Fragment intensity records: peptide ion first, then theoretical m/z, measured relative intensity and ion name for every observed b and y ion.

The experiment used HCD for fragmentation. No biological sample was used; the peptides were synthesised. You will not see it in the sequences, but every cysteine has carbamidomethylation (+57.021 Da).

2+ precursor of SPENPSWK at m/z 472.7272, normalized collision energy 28
- 147.113 = 13 <y1>
- 185.092 = 22 <b2>
- 259.142 = 4 <y4(2+)>
- 314.135 = 7 <b3>
- 333.192 = 10 <y2>
- 420.224 = 7 <y3>
- 428.178 = 6 <b4>
- 429.211 = 100 <y7(2+)>
- 517.277 = 35 <y4>
- 525.230 = 1 <b5>
- 612.262 = 1 <b6>
- 631.320 = 29 <y5>
- 760.362 = 43 <y6>
- 857.415 = 9 <y7>

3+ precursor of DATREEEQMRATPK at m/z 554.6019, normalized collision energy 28
- 147.113 = 4 <y1>
- 187.071 = 6 <b2>
- 244.166 = 20 <y2>
- 416.178 = 2 <b7(2+)>
- 416.229 = 6 <y7(2+)>
- 480.750 = 4 <y8(2+)>
- 545.271 = 2 <y9(2+)>
- 573.263 = 4 <b5>
- 609.793 = 2 <y10(2+)>
- 623.778 = 4 <b10(2+)>
- 659.296 = 9 <b11(2+)>
- 702.305 = 9 <b6>
- 709.820 = 100 <b12(2+)>
- 738.367 = 4 <y12(2+)>
- 758.346 = 4 <b13(2+)>
- 831.348 = 7 <b7>

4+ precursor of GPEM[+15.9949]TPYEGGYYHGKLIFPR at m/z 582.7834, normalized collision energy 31
- 155.081 = 6 <b2>
- 175.119 = 3 <y1>
- 272.172 = 11 <y2>
- 284.124 = 5 <b3>
- 415.766 = 2 <y7(2+)>
- 419.240 = 20 <y3>
- 431.159 = 6 <b4>
- 431.908 = 1 <y10(3+)>
- 450.915 = 2 <y11(3+)>
- 469.923 = 8 <y12(3+)>
- 484.295 = 27 <y8(2+)>
- 532.207 = 25 <b5>
- 532.324 = 11 <y4>
- 565.827 = 16 <y9(2+)>
- 599.642 = 7 <y15(3+)>
- 629.260 = 14 <b6>
- 633.325 = 2 <y16(3+)>
- 645.408 = 12 <y5>
- 647.359 = 8 <y10(2+)>
- 675.870 = 17 <y11(2+)>
- 704.380 = 100 <y12(2+)>
- 768.902 = 49 <y13(2+)>
- 773.503 = 5 <y6>
- 792.323 = 9 <b7>
- 830.525 = 29 <y7>
- 850.433 = 12 <y14(2+)>
- 898.960 = 4 <y15(2+)>
- 967.584 = 12 <y8>
- 1130.647 = 3 <y9>

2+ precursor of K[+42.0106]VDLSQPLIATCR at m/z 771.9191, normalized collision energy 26
- 175.119 = 2 <y1>
- 270.181 = 26 <b2>
- 335.150 = 4 <y2>
- 385.208 = 42 <b3>
- 436.197 = 12 <y3>
- 498.292 = 17 <b4>
- 507.234 = 36 <y4>
- 585.324 = 9 <b5>
- 620.318 = 10 <y5>
- 713.383 = 12 <b6>
- 733.403 = 3 <y6>
- 830.455 = 100 <y7>
- 923.520 = 2 <b8>
- 958.514 = 25 <y8>
- 1036.604 = 4 <b9>
- 1045.546 = 43 <y9>
- 1107.641 = 1 <b10>
- 1158.630 = 12 <y10>
- 1273.657 = 45 <y11>
- 1372.725 = 3 <y12>

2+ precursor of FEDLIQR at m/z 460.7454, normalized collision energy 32
- 175.119 = 19 <y1>
- 277.118 = 16 <b2>
- 303.178 = 14 <y2>
- 392.145 = 15 <b3>
- 416.262 = 22 <y3>
- 529.346 = 34 <y4>
- 644.373 = 100 <y5>
- 773.415 = 43 <y6>

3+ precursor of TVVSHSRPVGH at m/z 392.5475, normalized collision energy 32
- 156.077 = 88 <y1>
- 201.123 = 45 <b2>
- 213.098 = 36 <y2>
- 306.161 = 12 <b6(2+)>
- 326.680 = 15 <y6(2+)>
- 395.209 = 75 <y7(2+)>
- 409.219 = 22 <y4>
- 438.725 = 100 <y8(2+)>
- 488.260 = 53 <y9(2+)>
- 537.794 = 5 <y10(2+)>
- 565.320 = 8 <y5>
- 652.353 = 85 <y6>
- 789.411 = 18 <y7>
- 876.443 = 18 <y8>